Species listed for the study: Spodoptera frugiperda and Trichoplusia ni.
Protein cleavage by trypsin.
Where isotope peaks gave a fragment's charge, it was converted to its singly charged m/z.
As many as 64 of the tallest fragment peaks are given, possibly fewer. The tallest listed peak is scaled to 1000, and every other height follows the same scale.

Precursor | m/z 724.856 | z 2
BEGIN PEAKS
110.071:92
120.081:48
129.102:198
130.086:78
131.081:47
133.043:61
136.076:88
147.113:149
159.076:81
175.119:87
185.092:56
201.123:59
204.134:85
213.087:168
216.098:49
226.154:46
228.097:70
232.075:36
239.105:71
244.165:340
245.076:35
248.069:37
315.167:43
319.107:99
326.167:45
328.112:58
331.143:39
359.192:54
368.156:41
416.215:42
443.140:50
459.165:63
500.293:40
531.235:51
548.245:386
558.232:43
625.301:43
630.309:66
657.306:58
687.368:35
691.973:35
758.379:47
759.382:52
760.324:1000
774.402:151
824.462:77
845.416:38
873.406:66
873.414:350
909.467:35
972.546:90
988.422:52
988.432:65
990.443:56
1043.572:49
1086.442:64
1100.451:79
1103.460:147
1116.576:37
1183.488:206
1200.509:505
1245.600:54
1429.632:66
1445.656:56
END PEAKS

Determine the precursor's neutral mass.
Evaluating 2 × (m/z − 1.00728) gives 1447.697 Da.

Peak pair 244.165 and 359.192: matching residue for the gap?
For a gap of 115.027, the match is aspartate (D), with residue mass 115.027.

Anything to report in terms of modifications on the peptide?
Yes, as follows: carbamidomethylation on C4.

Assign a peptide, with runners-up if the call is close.
SASC(cam)AVVSSAAVDPK
Probability: 99%

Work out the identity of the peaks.
y1-H2O 129.102
y1-NH3 130.086
a2 131.081
imm. C(cam) 133.043
y1 147.113
b2 159.076
y2-H2O 226.154
b3-H2O 228.097
y2 244.165
y3 359.192
b5-H2O 459.165
b6-H2O 558.232
b7-H2O 657.306
y7 687.368
y8 774.402
y11 1043.572